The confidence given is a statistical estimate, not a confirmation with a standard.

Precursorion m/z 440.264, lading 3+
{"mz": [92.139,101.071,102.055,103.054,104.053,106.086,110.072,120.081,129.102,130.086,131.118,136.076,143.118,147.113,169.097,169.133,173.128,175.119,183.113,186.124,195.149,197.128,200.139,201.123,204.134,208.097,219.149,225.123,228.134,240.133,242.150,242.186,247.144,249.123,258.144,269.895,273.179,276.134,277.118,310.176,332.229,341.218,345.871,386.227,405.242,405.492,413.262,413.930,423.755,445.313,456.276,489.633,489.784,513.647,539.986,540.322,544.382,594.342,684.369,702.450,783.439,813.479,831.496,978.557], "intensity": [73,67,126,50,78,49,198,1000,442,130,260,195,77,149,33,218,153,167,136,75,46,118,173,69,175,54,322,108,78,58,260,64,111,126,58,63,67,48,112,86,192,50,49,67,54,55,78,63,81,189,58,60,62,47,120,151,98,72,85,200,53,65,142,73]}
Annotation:
147.11: y(1)
332.23: y(2)
445.31: y(3)
544.38: y(4)
702.45: y(6)
831.50: y(7)
978.56: y(8)
489.78: y(8)²⁺
242.15: b(2)
341.22: b(3)
129.10: y(1)-H2O
130.09: y(1)-NH3
813.48: y(7)-H2O
594.34: y(10)-H2O²⁺
225.12: b(2)-NH3
240.13: int. GTV-H2O
258.14: int. GTV
101.07: Q immonium
102.06: E immonium
120.08: F immonium
Shortlist:
* IQVFEGTVLK(cam)K (prob. 75%)
Observed mass: 1317.770 Da

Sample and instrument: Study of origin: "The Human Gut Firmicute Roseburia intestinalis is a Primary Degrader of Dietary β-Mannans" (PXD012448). The biological material was derived from Roseburia intestinalis L1-82. Mid-exponential cultures; bead-beating lysis, TCA precipitation, SDS-PAGE cut into five slices, in-gel tryptic digestion, C18 ZipTip desalting; nanoLC-MS/MS on Q Exactive; MaxQuant label-free quantification. Sample details: strain: L1-82; genome: PRJNA30005; medium: YCFA with 0.5% acetylated galactoglucomannan; time: mid-exponential phase. Digested with trypsin. Instrument: Q Exactive, HCD.